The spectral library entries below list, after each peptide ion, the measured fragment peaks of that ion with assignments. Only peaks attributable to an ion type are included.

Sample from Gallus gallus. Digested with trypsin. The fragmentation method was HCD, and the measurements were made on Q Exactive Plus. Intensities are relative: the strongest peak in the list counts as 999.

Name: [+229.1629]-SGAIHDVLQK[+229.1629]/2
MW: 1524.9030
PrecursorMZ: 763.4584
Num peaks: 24
110.071 524 Imm-H
230.170 999 intact tag
317.201 91 b1
374.222 81 b2
376.275 335 y1
405.717 93 b6++
417.264 122 a3
445.258 413 b3
484.790 61 y6++
504.332 191 y2
530.346 167 a4
558.344 375 b4
576.846 69 y8++
617.417 261 y3
695.398 110 b5
716.483 366 y4
754.460 231 precursor-H2O++
810.429 515 b6
831.508 235 y5
909.496 181 b7
968.566 398 y6
1022.580 149 b8
1081.641 95 y7
1209.699 64 y9
P(correct): 99%

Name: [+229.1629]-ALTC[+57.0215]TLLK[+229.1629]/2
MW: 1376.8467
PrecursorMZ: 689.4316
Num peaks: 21
230.170 999 intact tag
273.213 150 a1
301.207 442 b1
376.275 709 y1
386.296 96 a2
414.291 276 b2
489.358 445 y2
515.341 158 b3
602.441 160 y3
675.370 86 b4
680.416 145 precursor-H2O++
703.495 126 y4
758.408 50 b5-H2O
776.410 224 b5
861.509 72 a6
863.518 131 y5
871.479 50 b6-H2O
889.500 244 b6
964.569 230 y6
1002.590 193 b7
1077.650 170 y7
P(correct): 99%

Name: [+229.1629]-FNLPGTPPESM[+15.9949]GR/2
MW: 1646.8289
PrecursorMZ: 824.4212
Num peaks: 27
158.092 11 y1-NH3
175.119 26 y1
230.170 123 intact tag
232.140 18 y2
324.156 14 int. PPE
349.243 49 a1
377.238 78 b1
402.209 45 y4-CH4SO
463.285 36 a2
466.207 16 y4
491.281 225 b2
576.370 130 a3
604.365 190 b3
725.357 71 y7-CH4SO
758.439 25 b5
772.331 11 y7-NH3
789.355 23 y7
792.421 999 precursor-CH4SO++
815.907 18 precursor-NH3++
831.489 38 a6
859.486 114 b6
883.421 20 y9-CH4SO
980.477 277 y10-CH4SO
1044.473 54 y10
1093.562 30 y11-CH4SO
1182.633 14 b9
1207.605 54 y12-CH4SO
P(correct): 99%